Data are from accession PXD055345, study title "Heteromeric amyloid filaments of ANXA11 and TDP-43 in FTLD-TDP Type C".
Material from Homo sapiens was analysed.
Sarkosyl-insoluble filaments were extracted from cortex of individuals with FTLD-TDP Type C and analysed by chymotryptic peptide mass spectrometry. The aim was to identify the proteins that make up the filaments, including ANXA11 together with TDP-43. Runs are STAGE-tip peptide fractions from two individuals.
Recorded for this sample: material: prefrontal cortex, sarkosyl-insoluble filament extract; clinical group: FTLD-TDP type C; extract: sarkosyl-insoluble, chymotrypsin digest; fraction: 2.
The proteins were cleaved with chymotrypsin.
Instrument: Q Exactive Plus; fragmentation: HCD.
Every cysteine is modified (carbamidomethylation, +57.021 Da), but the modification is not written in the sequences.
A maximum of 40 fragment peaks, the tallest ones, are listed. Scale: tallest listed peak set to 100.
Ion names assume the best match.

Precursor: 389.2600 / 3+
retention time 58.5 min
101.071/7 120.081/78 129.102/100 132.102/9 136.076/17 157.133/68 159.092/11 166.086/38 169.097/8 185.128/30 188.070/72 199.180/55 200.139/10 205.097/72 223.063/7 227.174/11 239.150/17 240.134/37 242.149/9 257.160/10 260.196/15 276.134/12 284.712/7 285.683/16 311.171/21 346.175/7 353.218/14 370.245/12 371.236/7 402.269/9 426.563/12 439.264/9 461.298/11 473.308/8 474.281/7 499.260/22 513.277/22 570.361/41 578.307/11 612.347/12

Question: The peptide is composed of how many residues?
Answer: It contains 11 residues.

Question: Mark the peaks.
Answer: {"199.180": "a2", "570.361": "y6", "285.683": "y6(2+)", "260.196": "y2", "227.174": "b2", "402.269": "y4", "132.102": "y1", "473.308": "y5", "101.071": "imm Q"}

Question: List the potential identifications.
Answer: LIQKIPAAAKL
ID confidence: confident, 99%